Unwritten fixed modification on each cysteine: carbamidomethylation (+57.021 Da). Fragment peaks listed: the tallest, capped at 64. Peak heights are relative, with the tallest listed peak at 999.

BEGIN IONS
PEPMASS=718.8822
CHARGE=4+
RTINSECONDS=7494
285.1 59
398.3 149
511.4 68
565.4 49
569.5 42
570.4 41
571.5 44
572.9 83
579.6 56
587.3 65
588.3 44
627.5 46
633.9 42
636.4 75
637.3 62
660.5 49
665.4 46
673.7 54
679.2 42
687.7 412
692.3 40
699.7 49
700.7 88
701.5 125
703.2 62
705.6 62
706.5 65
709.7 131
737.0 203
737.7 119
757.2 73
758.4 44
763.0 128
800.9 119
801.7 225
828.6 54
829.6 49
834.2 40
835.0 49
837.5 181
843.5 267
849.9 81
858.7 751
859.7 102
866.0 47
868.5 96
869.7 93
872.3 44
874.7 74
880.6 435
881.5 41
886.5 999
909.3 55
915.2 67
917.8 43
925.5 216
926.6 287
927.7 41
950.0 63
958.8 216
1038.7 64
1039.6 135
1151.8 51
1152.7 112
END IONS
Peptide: SEEQIKLESLNEVTEAIAANKDSILK (99%)
Molecular formula: C123H210N32O46
Calculated mass: 2871.5077 Da
Mass error: -2.8 ppm
Share of listed intensity explained: 44%
Backbone bonds with an ion: 10 of 25
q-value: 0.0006
Taxon: Staphylococcus aureus
Peaks accounted for:
- y24^3, 886.5
- y16^2, 858.7
- y13^2, 687.7
- y23^3, 843.5
- y15^2, 801.7
- y18^2, 958.8
- y14^2, 737.0
- y21^3, 763.0
- y16-NH3^2 or y16-H2O^2, 849.9
- y17^2, 915.2
- b5, 587.3
- b7, 828.6

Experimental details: In terms of species, the sample is from Staphylococcus aureus subsp. aureus str. Newman. Enzymatic digestion was performed using trypsin. Dissociation method: CID. Fragments were measured at unit resolution, so match them within 0.5 m/z.